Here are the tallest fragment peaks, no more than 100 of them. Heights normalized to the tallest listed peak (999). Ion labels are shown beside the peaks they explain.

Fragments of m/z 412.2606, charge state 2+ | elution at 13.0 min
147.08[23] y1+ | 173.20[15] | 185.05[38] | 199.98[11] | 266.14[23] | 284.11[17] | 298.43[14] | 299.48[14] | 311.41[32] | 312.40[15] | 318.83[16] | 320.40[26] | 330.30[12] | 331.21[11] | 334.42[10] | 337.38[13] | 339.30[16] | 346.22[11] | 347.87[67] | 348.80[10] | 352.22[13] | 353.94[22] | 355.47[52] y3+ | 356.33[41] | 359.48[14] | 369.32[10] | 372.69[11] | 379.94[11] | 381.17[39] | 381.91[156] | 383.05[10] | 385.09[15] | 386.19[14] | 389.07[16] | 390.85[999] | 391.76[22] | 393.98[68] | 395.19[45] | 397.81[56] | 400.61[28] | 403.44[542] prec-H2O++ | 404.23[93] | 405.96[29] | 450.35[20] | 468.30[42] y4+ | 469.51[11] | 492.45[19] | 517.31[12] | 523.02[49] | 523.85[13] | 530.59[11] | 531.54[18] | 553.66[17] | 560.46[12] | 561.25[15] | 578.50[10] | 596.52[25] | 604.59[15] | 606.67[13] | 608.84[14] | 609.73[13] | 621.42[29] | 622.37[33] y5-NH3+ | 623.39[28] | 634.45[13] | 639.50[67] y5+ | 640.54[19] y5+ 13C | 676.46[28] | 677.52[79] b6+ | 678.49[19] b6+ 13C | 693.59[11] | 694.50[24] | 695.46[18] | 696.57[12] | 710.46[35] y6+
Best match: IAK(carb)LAHK 0.85; or (carb)-IAKLAHK 0.05
Precursor error: -1.1 ppm
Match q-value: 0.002
Protein: Fumarate hydratase class II (fumC, P07343)
Protein's organism: Bacillus subtilis
Precursor neutral mass: 822.507 Da
Order not fixed by the main ion series: A5-H6

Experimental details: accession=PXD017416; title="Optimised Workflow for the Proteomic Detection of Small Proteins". Organism of origin: Bacillus subtilis subsp. subtilis str. 168. Conditions of this sample: strain: 168 trp+; material: cells; extract: Lys-C digest; method: LTQ Orbitrap Elite, CID. Spectra were acquired by CID fragmentation. Fragment m/z values are accurate only to about 0.5.